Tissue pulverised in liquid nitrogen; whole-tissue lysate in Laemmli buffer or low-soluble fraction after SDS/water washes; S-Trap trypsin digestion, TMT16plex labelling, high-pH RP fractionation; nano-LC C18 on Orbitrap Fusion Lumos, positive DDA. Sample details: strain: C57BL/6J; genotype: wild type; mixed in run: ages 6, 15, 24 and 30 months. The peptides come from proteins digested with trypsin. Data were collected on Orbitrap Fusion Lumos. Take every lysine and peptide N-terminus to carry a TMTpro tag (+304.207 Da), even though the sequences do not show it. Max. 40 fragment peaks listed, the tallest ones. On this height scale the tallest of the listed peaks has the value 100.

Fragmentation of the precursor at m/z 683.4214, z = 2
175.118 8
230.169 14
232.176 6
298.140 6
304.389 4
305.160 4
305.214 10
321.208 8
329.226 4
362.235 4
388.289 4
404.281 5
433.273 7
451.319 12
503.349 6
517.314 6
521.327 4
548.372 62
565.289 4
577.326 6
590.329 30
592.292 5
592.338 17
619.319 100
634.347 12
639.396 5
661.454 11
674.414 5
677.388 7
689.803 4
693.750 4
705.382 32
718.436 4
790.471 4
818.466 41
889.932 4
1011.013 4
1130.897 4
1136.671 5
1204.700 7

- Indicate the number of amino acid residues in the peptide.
  Residues: 9.

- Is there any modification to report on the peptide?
  Nope.

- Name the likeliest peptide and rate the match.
  GASGGALPK (99%)

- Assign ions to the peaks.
  - 451.319: y1+
- 548.372: y2+
- 661.454: y3+
- 362.235: b1+
- 433.273: b2+
- 577.326: b4+
- 634.347: b5+
- 705.382: b6+
- 818.466: b7+
- 677.388: a6+
- 790.471: a7+
- 674.414: p-H2O++
- 305.214: intact tag

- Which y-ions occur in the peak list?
  y1, y2 and y3.

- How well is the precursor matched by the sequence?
  theoretical_mz=683.4209; error=+0.7 ppm.